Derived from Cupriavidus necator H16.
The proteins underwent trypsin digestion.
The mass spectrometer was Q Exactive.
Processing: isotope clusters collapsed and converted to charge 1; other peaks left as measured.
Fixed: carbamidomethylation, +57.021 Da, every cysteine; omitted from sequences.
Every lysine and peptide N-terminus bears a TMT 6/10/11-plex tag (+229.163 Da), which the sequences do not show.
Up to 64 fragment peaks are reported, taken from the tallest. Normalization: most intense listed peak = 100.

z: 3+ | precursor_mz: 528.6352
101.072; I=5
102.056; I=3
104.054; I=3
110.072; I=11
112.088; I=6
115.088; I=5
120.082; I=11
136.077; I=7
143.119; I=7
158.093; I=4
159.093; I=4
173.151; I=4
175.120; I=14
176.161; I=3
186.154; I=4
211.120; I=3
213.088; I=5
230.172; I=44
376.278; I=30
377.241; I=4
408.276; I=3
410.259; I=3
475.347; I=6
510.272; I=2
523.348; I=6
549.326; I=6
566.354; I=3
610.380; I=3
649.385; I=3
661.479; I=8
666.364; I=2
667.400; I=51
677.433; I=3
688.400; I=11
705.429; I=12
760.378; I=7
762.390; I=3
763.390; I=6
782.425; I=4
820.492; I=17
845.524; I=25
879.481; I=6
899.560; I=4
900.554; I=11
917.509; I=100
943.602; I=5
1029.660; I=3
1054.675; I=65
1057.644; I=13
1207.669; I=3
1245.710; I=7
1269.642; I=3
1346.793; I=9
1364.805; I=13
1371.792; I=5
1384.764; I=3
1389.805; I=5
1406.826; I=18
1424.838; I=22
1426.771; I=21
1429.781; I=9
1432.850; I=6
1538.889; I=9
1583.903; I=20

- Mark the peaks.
  917.509 is b_6+, 667.400 is y_4+, 230.172 is tag ion, 376.278 is y_1+, 1583.903 is parent+, 705.429 is b_4+, 688.400 is b_4-NH3+, 120.082 is immonium F, 112.088 is immonium R-NH3, 879.481 is y_6+, 549.326 is b_3+, 523.348 is y_2+, 377.241 is b_1+, 782.425 is y_5+, 1207.669 is y_9+, 610.380 is y_3+, 649.385 is y_4-H2O+, 677.433 is a_4+

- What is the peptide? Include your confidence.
  FTARPN[+0.9840]GSFK
Match confidence: secure
Other contenders: -